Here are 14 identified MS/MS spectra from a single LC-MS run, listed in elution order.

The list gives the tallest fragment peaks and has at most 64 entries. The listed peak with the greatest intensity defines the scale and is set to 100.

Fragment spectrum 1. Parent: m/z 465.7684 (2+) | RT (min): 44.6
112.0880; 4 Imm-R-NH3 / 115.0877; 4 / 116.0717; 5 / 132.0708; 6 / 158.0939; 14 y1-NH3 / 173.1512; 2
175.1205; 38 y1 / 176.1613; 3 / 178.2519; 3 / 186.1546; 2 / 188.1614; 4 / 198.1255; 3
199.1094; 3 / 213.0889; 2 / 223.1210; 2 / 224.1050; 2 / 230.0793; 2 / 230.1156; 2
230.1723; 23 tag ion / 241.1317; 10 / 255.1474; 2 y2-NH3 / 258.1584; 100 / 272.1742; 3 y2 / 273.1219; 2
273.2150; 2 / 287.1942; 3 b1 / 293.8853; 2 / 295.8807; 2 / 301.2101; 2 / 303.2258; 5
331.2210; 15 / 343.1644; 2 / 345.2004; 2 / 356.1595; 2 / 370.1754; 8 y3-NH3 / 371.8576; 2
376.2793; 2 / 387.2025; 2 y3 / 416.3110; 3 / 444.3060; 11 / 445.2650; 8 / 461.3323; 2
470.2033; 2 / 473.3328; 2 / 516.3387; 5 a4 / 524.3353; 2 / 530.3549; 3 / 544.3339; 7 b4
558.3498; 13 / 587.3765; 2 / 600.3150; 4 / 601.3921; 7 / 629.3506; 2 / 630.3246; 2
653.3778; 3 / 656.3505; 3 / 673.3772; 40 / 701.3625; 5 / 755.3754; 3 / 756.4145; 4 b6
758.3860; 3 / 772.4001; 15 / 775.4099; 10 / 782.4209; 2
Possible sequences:
1. [+229.1629]-GGSLDPR (confidence 0.85)
Monoisotopic mass: 929.5133 Da
Backbone bonds with an ion: 4 of 6
Measured neutral mass: 929.522 Da

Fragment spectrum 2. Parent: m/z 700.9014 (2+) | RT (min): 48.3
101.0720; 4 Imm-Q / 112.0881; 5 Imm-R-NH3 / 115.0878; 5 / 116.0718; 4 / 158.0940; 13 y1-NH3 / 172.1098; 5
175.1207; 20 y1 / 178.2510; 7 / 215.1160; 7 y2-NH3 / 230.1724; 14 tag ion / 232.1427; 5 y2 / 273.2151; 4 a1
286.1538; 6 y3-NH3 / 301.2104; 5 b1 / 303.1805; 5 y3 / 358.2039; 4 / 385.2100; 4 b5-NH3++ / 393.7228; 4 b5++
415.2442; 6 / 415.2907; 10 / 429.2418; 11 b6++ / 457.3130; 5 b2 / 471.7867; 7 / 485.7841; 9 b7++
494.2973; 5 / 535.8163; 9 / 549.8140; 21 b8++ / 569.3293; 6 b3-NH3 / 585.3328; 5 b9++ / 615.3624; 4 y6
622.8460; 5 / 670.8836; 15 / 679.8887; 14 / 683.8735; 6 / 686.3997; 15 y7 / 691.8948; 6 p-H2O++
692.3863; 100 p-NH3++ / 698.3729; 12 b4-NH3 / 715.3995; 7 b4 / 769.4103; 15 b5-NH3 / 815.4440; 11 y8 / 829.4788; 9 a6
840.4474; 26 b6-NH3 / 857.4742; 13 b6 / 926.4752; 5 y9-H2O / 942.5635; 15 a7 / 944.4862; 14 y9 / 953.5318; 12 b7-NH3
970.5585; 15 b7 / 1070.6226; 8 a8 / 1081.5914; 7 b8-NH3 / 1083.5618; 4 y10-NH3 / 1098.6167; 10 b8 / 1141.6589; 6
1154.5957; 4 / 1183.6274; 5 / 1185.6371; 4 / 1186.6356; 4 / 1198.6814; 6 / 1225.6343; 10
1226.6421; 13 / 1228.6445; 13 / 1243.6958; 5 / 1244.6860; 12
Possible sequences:
1. [+229.1629]-AREEAALQAGR (confidence 0.99)
Monoisotopic mass: 1399.7735 Da
Backbone bonds with an ion: 10 of 10
Measured neutral mass: 1399.788 Da

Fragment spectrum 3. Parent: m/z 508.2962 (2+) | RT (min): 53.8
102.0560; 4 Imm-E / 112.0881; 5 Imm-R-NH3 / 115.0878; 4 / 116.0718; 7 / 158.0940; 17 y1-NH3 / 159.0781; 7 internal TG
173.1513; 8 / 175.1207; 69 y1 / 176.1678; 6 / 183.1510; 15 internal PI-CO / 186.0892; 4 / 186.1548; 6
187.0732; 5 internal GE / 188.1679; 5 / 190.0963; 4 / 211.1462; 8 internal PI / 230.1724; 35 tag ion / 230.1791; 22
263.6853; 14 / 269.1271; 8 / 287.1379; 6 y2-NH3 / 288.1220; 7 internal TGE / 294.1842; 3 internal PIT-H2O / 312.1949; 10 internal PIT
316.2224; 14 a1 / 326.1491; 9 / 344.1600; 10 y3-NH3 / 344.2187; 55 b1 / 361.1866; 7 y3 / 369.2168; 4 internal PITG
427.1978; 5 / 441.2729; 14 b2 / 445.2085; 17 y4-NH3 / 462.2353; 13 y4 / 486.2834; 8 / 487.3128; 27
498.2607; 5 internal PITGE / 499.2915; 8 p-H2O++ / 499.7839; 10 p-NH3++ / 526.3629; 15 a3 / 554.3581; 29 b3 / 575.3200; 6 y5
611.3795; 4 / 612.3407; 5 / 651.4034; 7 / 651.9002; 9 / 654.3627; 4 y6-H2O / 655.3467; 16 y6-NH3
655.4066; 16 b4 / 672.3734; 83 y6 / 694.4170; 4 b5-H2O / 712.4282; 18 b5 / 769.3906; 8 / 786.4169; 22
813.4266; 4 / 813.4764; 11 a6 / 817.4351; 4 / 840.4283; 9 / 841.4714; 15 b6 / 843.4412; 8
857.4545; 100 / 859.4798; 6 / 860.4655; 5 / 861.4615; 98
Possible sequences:
1. [+229.1629]-NPITGER (confidence 0.99)
Monoisotopic mass: 1014.5661 Da
Backbone bonds with an ion: 6 of 6
Measured neutral mass: 1014.578 Da

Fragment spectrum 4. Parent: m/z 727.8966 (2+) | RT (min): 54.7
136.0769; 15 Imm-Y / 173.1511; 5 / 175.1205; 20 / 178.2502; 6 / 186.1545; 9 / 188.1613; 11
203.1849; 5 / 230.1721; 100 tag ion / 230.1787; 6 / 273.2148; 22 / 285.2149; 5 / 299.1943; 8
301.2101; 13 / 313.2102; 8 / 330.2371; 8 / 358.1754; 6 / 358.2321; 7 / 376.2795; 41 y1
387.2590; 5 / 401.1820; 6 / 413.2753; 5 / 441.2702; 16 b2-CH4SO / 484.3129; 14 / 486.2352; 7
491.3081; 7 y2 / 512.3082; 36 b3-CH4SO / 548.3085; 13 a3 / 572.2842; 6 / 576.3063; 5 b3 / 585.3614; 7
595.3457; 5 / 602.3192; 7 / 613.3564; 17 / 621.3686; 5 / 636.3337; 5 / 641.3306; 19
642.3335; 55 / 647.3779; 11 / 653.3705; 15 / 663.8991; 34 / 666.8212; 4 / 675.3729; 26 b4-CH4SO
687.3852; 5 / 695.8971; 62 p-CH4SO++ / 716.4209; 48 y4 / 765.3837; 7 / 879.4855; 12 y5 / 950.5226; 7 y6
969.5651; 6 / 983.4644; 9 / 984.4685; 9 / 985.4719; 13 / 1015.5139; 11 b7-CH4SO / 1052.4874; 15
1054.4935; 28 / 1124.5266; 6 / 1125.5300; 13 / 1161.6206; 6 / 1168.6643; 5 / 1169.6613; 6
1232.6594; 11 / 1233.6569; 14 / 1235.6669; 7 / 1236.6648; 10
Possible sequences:
1. [+229.1629]-M[+15.9949]QAYPQDK[+229.1629] (confidence 0.99)
Monoisotopic mass: 1453.7641 Da
Backbone bonds with an ion: 5 of 7
Measured neutral mass: 1453.779 Da

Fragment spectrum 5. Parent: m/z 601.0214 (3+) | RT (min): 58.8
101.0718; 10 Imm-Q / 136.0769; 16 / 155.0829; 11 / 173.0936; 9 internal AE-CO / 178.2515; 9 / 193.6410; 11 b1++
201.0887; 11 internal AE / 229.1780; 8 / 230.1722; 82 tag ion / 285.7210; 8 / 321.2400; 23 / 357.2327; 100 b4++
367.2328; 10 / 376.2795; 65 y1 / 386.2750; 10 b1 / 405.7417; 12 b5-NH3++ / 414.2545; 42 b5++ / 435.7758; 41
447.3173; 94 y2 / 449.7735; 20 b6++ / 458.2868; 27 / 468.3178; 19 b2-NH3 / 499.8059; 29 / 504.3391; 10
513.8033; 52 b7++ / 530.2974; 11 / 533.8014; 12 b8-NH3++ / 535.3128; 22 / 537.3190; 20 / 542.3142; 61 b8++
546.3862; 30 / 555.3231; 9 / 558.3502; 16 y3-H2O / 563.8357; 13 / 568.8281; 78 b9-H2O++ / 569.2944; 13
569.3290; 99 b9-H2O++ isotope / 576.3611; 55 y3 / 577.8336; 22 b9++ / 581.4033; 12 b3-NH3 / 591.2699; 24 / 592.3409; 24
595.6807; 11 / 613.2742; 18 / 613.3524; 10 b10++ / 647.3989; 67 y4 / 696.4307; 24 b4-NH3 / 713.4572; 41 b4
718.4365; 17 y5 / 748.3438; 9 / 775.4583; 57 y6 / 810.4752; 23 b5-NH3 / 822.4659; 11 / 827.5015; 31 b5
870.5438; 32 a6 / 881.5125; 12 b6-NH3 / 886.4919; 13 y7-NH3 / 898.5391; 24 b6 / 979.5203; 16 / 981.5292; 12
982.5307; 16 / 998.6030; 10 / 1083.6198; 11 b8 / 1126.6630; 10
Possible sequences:
1. [+229.1629]-RVIDNAQGAAEAK[+229.1629] (confidence 0.99)
Monoisotopic mass: 1800.0259 Da
Backbone bonds with an ion: 10 of 12
Measured neutral mass: 1800.042 Da

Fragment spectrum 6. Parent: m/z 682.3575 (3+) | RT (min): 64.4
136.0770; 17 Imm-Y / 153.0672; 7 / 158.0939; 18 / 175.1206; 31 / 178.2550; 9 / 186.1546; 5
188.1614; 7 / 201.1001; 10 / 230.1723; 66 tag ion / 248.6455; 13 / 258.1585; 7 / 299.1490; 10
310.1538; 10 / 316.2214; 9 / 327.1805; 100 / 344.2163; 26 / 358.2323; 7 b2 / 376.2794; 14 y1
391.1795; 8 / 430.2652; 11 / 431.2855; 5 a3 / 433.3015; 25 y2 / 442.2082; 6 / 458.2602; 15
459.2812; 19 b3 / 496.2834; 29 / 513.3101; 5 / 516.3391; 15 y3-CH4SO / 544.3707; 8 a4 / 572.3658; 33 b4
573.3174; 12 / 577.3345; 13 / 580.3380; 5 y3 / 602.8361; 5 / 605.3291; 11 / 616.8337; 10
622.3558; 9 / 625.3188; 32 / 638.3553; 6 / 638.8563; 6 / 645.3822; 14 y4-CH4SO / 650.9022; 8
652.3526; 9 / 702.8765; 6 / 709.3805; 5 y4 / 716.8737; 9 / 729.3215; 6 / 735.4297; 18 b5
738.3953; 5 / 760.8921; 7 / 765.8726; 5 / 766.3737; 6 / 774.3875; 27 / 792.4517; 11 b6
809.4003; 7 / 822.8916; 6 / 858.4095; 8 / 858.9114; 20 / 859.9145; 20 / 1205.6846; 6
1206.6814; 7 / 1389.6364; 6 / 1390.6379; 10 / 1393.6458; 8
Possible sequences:
1. [+229.1629]-GATLYGTGGGGSQEM[+15.9949]GK[+229.1629] (confidence 0.99)
Monoisotopic mass: 2044.0301 Da
Backbone bonds with an ion: 9 of 16
Measured neutral mass: 2044.051 Da

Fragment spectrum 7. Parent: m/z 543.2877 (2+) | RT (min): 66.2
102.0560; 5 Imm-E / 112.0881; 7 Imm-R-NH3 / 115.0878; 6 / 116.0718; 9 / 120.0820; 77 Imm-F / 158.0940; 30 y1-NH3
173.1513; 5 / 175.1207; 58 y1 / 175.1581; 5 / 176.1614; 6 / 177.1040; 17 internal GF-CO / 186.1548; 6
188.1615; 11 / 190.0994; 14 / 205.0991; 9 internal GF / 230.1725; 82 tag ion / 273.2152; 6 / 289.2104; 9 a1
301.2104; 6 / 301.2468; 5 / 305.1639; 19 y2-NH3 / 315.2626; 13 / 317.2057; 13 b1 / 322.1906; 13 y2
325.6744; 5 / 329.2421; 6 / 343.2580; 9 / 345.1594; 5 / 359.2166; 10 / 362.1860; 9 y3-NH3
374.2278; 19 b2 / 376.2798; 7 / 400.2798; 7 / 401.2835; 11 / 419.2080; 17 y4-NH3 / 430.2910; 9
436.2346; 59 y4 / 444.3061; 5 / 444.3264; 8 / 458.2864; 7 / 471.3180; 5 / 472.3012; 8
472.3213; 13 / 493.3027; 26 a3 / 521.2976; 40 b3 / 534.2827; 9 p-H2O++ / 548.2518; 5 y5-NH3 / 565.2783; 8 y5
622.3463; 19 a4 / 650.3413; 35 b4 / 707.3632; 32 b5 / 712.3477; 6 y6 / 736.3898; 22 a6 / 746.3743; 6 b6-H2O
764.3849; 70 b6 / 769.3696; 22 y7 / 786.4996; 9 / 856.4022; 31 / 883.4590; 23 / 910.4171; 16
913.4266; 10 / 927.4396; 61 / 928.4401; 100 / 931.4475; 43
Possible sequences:
1. [+229.1629]-SGFEGGFR (confidence 0.99)
Monoisotopic mass: 1084.5504 Da
Backbone bonds with an ion: 7 of 7
Measured neutral mass: 1084.561 Da

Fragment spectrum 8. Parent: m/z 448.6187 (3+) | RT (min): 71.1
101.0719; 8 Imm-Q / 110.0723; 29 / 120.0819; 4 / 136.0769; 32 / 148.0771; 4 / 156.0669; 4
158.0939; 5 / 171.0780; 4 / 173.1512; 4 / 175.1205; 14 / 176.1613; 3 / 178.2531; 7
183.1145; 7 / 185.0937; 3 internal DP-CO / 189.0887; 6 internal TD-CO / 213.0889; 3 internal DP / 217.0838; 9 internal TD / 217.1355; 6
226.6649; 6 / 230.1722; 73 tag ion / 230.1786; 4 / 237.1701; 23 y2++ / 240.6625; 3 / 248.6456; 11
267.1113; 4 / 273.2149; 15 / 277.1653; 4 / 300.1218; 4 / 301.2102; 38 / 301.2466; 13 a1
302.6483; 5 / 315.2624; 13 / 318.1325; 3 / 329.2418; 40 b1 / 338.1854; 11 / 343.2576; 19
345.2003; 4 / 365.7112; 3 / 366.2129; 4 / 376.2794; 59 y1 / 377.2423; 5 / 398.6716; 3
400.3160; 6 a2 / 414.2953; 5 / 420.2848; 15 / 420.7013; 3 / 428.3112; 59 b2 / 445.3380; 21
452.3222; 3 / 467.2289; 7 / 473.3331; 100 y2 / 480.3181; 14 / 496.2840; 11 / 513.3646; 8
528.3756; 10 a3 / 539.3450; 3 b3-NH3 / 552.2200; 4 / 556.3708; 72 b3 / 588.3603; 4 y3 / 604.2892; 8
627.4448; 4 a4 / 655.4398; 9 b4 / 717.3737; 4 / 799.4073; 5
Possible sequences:
1. [+229.1629]-VVQVTDPK[+229.1629] (confidence 0.99)
Monoisotopic mass: 1342.8226 Da
Backbone bonds with an ion: 7 of 7
Measured neutral mass: 1342.834 Da

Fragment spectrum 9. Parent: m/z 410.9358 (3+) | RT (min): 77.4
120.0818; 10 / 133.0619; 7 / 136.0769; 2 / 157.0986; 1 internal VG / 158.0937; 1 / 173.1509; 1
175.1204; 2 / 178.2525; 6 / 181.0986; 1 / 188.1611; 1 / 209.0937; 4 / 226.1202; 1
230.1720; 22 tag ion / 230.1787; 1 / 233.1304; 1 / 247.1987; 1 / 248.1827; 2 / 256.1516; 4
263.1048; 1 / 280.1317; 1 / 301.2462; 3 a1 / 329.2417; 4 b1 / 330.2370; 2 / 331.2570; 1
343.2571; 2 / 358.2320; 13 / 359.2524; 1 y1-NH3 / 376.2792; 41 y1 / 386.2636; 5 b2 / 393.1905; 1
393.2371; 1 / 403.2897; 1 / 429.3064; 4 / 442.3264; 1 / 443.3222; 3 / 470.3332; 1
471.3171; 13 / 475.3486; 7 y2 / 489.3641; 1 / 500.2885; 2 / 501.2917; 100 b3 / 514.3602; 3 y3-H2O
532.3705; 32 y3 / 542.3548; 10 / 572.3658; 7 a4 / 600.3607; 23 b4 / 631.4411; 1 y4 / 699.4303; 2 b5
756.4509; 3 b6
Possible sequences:
1. [+229.1629]-VGDVVGVK[+229.1629] (confidence 0.99)
Monoisotopic mass: 1229.7749 Da
Backbone bonds with an ion: 7 of 7
Measured neutral mass: 1229.786 Da

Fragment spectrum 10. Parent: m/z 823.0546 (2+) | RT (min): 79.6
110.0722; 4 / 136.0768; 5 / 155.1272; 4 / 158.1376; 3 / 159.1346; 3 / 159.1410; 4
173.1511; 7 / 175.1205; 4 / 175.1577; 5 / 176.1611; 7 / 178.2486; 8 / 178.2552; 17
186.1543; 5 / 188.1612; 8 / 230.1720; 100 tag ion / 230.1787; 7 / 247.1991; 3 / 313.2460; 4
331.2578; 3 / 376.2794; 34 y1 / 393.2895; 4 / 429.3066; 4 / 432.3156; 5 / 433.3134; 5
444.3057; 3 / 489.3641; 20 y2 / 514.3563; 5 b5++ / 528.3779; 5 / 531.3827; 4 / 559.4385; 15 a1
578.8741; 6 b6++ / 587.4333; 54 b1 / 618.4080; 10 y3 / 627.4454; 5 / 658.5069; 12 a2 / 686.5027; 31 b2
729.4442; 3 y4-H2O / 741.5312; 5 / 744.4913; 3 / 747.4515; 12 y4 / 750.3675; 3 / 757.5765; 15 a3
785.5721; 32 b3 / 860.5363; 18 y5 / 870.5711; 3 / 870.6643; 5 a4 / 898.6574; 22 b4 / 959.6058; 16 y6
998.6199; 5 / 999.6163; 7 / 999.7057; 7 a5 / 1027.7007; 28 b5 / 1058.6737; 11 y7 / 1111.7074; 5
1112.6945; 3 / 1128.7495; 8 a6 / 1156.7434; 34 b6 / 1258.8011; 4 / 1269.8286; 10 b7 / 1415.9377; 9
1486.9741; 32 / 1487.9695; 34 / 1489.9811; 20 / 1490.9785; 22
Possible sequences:
1. [+229.1629]-K[+229.1629]VVIEEIK[+229.1629] (confidence 0.99)
Monoisotopic mass: 1644.0794 Da
Backbone bonds with an ion: 7 of 7
Measured neutral mass: 1644.095 Da

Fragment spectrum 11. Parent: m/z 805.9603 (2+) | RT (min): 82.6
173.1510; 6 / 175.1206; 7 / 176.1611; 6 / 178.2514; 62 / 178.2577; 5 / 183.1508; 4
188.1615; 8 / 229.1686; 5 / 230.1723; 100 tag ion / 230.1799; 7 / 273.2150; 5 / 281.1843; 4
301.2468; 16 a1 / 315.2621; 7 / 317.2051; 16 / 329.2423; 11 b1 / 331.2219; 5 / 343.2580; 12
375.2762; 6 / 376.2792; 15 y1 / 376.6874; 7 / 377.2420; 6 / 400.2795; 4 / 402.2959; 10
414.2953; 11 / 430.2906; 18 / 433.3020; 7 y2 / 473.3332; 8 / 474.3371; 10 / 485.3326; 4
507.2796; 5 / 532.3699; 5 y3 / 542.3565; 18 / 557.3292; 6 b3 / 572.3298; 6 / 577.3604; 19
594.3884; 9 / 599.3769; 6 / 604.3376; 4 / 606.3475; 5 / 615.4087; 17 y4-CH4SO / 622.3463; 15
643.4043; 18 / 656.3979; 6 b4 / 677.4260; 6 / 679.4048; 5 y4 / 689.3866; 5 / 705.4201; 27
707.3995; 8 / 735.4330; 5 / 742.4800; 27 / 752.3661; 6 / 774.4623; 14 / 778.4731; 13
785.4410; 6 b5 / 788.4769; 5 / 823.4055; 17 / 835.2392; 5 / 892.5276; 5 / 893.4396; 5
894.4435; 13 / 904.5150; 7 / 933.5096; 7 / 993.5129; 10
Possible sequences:
1. [+229.1629]-VNNVEFM[+15.9949]VGK[+229.1629] (confidence 0.90)
Monoisotopic mass: 1609.8904 Da
Backbone bonds with an ion: 8 of 9
Measured neutral mass: 1609.906 Da

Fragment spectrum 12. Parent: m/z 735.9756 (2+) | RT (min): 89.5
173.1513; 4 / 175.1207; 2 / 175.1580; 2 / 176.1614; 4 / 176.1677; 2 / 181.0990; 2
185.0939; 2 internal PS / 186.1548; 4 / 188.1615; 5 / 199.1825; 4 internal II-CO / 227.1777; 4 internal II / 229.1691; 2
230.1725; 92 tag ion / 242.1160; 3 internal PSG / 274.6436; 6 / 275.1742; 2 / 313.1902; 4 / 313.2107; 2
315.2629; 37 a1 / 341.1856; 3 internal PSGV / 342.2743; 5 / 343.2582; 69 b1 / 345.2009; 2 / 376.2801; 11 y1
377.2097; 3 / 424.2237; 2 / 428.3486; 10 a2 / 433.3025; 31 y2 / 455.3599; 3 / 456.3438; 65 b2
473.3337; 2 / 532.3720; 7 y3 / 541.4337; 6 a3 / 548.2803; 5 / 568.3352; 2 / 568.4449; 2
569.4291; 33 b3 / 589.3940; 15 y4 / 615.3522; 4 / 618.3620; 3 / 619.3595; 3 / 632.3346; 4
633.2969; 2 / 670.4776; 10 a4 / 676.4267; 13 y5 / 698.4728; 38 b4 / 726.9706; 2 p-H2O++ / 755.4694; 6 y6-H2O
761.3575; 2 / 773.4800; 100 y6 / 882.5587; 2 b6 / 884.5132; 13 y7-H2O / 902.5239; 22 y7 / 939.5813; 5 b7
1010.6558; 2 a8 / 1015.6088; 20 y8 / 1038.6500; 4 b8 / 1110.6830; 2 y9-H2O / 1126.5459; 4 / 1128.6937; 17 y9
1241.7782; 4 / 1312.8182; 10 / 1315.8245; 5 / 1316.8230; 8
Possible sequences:
1. [+229.1629]-IIIEPSGVGK[+229.1629] (confidence 0.99)
Monoisotopic mass: 1469.9223 Da
Backbone bonds with an ion: 9 of 9
Measured neutral mass: 1469.937 Da

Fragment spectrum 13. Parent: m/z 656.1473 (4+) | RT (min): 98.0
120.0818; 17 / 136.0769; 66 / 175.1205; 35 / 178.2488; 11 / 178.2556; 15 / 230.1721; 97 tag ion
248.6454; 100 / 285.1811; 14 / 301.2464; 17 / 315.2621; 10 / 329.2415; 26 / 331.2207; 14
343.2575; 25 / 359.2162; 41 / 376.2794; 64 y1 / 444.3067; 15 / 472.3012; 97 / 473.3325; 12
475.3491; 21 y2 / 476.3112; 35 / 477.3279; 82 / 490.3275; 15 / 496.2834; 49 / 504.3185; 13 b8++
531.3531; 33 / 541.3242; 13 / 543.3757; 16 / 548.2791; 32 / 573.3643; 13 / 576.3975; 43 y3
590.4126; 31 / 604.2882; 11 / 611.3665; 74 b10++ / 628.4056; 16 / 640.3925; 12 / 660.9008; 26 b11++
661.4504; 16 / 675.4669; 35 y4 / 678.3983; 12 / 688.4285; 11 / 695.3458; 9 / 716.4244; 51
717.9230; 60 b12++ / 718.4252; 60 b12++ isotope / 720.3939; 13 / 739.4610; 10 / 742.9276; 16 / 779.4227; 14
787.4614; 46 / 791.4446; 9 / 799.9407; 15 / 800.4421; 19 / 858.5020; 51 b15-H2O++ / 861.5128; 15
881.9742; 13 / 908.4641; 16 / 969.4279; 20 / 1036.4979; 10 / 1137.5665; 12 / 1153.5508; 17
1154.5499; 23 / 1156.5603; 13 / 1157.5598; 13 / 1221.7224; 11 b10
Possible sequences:
1. [+229.1629]-RPISIPGGVDVNIEGNVVTVK[+229.1629] (confidence 0.90)
Monoisotopic mass: 2620.5318 Da
Backbone bonds with an ion: 8 of 20
Measured neutral mass: 2620.560 Da

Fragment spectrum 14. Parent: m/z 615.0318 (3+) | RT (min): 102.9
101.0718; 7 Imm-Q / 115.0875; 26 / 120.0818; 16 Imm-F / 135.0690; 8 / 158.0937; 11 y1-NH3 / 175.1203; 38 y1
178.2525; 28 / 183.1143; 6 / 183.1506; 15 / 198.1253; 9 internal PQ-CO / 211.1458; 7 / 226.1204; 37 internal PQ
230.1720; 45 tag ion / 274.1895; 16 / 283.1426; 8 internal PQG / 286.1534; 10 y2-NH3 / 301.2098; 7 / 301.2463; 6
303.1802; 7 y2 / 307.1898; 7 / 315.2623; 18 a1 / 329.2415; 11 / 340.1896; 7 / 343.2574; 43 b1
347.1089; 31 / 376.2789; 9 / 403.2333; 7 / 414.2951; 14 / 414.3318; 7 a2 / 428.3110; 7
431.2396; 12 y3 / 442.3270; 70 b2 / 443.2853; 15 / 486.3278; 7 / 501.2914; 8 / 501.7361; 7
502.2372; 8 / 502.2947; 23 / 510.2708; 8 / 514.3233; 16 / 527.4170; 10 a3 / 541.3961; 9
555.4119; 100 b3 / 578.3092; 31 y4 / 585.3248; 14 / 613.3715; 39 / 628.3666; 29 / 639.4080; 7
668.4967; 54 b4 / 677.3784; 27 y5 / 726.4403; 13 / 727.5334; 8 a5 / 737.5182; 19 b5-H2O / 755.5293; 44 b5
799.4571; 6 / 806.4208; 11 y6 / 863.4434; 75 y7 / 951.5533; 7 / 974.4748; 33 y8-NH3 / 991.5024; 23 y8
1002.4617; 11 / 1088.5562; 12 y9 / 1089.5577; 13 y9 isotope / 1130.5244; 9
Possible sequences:
1. [+229.1629]-IVLLSPQGEVFQQR (confidence 0.99)
Monoisotopic mass: 1842.0566 Da
Backbone bonds with an ion: 13 of 13
Measured neutral mass: 1842.074 Da

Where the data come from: The sample was prepared from Desulfitobacterium hafniense DCB-2. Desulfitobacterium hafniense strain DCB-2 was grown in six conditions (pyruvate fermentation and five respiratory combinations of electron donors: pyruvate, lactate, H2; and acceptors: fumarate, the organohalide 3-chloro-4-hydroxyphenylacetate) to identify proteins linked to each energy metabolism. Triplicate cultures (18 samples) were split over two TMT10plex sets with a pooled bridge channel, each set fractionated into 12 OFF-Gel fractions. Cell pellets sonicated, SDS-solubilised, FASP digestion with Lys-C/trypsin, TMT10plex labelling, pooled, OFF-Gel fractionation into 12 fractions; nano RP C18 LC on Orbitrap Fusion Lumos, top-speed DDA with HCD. Recorded for this sample: strain: DCB-2; material: cells; extract: OFF-Gel peptide fraction; fraction: 07. The proteins were cleaved with trypsin. These are HCD spectra acquired on Orbitrap Fusion Lumos.